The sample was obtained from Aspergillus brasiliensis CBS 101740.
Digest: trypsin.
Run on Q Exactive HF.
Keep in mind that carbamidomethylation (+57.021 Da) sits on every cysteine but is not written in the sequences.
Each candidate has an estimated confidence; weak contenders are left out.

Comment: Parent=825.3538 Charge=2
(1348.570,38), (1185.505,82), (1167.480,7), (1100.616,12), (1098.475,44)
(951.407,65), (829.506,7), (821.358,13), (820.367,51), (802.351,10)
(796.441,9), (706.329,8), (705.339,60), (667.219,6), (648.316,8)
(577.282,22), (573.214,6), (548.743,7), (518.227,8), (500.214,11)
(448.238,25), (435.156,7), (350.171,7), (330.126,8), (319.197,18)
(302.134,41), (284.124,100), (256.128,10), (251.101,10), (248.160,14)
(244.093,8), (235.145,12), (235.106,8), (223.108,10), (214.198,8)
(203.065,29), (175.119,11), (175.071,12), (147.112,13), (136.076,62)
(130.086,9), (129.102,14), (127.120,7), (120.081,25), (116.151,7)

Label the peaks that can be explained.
{"284.12": "b3-H2O", "1185.51": "y11", "951.41": "y9", "136.08": "immonium Y", "705.34": "y7", "820.37": "y8", "1098.48": "y10", "302.13": "b3", "1348.57": "y12", "203.07": "b2", "120.08": "immonium F", "448.24": "y4", "577.28": "y5", "319.20": "y3", "248.16": "y2", "129.10": "y1-H2O", "147.11": "y1", "175.07": "a2", "802.35": "y8-H2O", "223.11": "YS-CO internal", "251.10": "YS internal", "130.09": "y1-NH3", "330.13": "AEE internal", "244.09": "DGA internal", "648.32": "y6", "235.11": "SF internal", "350.17": "SVY internal"}

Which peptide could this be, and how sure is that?
DSVYSFMDGAEEATK
Confidence: 99%

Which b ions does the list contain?
b2 and b3.

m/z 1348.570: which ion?
The ion y12 gives the peak at m/z 1348.570; it corresponds to the last 12 residues (YSFMDGAEEATK), charge 1+.